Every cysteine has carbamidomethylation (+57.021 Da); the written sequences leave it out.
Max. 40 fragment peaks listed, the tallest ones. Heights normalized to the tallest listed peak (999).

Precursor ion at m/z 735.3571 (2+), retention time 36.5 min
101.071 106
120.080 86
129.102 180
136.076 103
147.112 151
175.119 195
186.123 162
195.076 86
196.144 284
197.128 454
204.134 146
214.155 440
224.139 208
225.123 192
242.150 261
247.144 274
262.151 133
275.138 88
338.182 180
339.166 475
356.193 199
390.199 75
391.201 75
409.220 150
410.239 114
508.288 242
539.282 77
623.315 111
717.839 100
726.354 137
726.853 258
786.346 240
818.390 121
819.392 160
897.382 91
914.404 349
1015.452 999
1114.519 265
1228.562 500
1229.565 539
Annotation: y1 +R (175.119), y2 +S (262.151), y3 +F (409.220), y4 +V (508.288), y5 +D (623.315), y6 +M[Dioxidation] (786.346), y7 +Q (914.404), y8 +T (1015.452), y9 +V (1114.519), y10 +N (1228.562), b2 +QL (242.150), b3 +N (356.193), y7-NH3 (897.382), b2-H2O (224.139), b2-NH3 (225.123), b3-H2O (338.182), b3-NH3 (339.166), b5-NH3 (539.282), a1 (101.071), a2 (214.155), p-H2O(2+) (726.354), internal VF (247.144), imm F (120.080), y10 isotope (1229.565)
Top candidate: QLNVTQM[Dioxidation]DVFSR 90%
Calculated mass: 1468.6980 Da
Error: +1.1 ppm
Intensity explained: 72%
Bonds covered: 10 of 11
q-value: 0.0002
Protein's organism: Prevotella intermedia
Observed mass: 1468.700 Da
Order not fixed by the main ion series: Q1-L2

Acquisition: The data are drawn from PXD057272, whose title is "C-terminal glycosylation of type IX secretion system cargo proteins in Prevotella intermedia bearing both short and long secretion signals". The specimen is from Prevotella intermedia ATCC 25611 = DSM 20706. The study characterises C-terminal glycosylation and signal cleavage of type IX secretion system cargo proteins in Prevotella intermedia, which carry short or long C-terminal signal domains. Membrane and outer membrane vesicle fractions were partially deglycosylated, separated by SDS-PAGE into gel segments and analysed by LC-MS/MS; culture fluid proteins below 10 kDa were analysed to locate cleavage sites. Cleaved with trypsin. Mass spectrometer used: Orbitrap Fusion Lumos.